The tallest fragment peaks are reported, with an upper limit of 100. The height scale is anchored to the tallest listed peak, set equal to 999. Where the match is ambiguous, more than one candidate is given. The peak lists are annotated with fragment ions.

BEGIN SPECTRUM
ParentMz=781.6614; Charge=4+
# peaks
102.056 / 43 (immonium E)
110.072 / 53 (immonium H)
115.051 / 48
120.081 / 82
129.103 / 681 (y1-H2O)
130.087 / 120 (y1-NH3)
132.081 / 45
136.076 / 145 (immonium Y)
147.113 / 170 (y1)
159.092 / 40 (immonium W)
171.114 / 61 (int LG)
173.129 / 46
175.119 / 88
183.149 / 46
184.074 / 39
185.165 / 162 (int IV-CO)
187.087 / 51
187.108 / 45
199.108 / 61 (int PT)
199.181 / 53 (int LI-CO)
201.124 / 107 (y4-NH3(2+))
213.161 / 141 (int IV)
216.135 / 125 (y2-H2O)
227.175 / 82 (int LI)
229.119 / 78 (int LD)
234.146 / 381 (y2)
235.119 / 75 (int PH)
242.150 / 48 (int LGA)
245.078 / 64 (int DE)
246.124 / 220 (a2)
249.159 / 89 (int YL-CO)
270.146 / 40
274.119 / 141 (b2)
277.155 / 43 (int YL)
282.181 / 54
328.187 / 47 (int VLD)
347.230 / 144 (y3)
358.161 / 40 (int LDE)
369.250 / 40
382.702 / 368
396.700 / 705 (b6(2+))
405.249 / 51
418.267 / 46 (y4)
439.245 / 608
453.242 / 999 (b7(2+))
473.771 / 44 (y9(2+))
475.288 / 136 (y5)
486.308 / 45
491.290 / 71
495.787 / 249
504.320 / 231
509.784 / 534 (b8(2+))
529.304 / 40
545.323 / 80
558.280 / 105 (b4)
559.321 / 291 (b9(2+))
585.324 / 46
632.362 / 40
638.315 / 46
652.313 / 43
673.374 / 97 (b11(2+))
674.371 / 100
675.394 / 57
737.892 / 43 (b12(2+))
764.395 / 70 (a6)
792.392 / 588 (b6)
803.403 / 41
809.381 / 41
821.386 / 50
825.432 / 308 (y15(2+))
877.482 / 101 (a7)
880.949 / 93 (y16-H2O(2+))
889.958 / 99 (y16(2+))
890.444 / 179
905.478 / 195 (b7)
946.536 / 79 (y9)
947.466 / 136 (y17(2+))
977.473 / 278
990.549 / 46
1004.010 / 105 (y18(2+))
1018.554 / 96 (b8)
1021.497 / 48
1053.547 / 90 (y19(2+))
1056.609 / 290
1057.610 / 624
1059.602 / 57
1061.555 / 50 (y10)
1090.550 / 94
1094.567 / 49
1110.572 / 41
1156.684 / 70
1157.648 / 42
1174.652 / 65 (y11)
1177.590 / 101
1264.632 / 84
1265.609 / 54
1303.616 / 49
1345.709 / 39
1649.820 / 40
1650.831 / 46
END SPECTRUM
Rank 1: SWQRPHLIVLDEPTNYLDRDSLGALSK
How sure: 99%
Theoretical neutral mass: 3122.6149 Da | Matched intensity: 63% | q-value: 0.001 | Source protein: Elongation factor 3 (NCU07922, Q7S9Z6) | Location: 923-949 | Cleavage: one end was not made by the enzyme | Residues whose order the peaks leave open: S1-W2, Q3-R4, P5-H6, P13-Y16, R19-L22

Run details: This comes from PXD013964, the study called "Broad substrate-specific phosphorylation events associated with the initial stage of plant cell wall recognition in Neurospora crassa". The sample derives from Neurospora crassa. Sample details: strain: FGSC 2489; genotype: wild type; medium: Vogel's salts, pre-grown on 2% sucrose; treatment: cellobiose; dose: 0.5%; time: 2 minute. Peptides were produced with trypsin as the protease. Instrument for these spectra: Q Exactive.